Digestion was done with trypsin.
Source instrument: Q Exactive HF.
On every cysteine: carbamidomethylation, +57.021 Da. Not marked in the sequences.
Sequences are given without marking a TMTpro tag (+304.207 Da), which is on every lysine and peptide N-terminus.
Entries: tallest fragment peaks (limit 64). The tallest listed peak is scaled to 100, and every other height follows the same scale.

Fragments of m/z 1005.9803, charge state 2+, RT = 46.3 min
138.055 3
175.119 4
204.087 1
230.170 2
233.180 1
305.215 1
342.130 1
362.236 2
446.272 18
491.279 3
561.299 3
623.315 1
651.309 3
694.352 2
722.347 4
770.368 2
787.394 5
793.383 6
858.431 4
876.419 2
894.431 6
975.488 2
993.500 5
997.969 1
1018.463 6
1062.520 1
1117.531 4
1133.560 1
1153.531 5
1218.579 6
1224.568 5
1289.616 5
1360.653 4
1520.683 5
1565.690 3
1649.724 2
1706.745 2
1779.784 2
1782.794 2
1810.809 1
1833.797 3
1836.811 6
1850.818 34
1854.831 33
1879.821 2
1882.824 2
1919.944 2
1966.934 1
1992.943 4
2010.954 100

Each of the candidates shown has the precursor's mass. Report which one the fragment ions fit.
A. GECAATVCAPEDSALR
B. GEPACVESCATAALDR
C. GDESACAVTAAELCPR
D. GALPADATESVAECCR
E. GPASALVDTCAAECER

A - GECAATVCAPEDSALR. b and y ions with a match: 22 for A, 6 for B, 4 for C, 4 for D and 4 for E.

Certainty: 0.99
Peak labels: y1 (175.12); tag ion (305.22); internal-PED (342.13); b1 (362.24); y4 (446.27); b2 (491.28); y5 (561.30); a3 (623.32); b3 (651.31); a4 (694.35); b4 (722.35); y7-NH3 (770.37); y7 (787.39); b5 (793.38); y8 (858.43); b6-H2O (876.42); b6 (894.43); b7-H2O (975.49); b7 (993.50); y9 (1018.46); y10 (1117.53); b8 (1153.53); y11 (1218.58); b9 (1224.57); y12 (1289.62); y13 (1360.65); y14 (1520.68); b12 (1565.69); y15 (1649.72); parent (2010.95)